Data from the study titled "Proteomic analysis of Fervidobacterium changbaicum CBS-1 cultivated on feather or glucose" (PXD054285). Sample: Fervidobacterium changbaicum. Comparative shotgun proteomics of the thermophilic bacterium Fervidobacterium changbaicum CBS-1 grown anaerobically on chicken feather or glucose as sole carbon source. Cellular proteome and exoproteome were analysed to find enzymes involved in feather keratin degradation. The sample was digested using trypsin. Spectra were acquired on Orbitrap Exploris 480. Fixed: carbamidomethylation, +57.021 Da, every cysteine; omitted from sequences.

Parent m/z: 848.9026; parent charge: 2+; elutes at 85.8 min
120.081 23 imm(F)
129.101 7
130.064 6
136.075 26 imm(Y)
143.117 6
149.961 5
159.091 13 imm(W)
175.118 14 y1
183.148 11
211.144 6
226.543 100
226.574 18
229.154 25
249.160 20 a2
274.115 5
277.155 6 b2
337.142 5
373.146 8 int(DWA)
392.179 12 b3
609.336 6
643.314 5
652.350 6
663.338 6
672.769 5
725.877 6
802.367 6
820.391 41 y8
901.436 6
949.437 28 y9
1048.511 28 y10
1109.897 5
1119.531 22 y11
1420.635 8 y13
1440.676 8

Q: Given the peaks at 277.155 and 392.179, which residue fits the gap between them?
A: They sit 115.024 apart, and that matches aspartate (D) (residue mass 115.027).

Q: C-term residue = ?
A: R = arginine.

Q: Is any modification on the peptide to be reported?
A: No.

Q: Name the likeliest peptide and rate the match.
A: YIDWAVEPFSGEAGR
How sure: firm
Other contenders: n/a